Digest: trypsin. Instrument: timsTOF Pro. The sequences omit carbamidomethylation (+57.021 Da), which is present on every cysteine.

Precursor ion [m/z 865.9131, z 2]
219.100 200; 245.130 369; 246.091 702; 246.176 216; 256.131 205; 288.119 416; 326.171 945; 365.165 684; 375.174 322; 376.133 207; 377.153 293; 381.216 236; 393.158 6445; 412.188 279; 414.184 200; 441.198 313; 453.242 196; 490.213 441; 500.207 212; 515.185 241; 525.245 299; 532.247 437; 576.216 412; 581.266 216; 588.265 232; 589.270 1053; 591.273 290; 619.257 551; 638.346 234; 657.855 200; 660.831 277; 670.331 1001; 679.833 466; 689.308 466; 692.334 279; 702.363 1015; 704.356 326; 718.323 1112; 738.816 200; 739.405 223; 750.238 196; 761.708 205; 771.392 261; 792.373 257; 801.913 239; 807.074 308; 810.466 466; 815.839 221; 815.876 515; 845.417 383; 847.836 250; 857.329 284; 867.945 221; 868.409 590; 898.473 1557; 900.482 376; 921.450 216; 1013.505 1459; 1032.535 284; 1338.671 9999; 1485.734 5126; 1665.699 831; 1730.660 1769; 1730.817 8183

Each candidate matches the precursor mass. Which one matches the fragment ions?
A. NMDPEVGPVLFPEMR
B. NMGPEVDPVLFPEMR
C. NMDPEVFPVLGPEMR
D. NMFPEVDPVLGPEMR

Choice D, NMFPEVDPVLGPEMR. Counting the matched b and y ions gives 3 for A, 3 for B, 6 for C and 12 for D.

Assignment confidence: 99%
Peaks accounted for: 245.13 -> int(FP); 246.09 -> b2; 326.17 -> int(PEV); 365.17 -> a3; 376.13 -> b3-NH3; 393.16 -> b3; 441.20 -> int(PEVD); 490.21 -> b4; 532.25 -> y4; 589.27 -> y5; 619.26 -> b5; 660.83 -> y12-H2O(2+); 702.36 -> y6; 718.32 -> b6; 898.47 -> y8; 1013.51 -> y9; 1338.67 -> y12; 1485.73 -> y13; 1730.82 -> prec